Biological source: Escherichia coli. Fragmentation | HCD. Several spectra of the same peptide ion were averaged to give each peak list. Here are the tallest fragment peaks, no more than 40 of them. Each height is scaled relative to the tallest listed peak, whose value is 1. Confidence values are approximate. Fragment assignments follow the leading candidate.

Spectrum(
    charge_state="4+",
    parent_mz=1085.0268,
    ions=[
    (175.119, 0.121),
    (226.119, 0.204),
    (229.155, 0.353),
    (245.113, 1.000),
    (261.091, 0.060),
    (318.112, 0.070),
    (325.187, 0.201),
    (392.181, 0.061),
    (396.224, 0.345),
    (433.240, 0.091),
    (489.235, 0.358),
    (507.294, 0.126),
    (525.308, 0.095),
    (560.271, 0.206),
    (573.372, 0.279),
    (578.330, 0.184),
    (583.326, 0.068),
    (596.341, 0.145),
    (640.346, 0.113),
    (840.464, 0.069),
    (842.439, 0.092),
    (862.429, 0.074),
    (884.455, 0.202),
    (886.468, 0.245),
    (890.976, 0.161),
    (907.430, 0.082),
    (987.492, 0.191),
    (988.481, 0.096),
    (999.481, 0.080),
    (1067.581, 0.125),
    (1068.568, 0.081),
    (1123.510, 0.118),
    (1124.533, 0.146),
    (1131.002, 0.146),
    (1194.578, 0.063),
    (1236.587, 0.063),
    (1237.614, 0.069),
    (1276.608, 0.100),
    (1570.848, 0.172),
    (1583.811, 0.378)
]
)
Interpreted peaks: y5 at 433.240, b9-H2O at 1068.568, y10 at 999.481, y9 at 862.429
Candidate peptides: {"FELTQLPEKMEGVAN(+0.98)VHLDALEHGDTIAFMHSVQDGAASK": 0.60}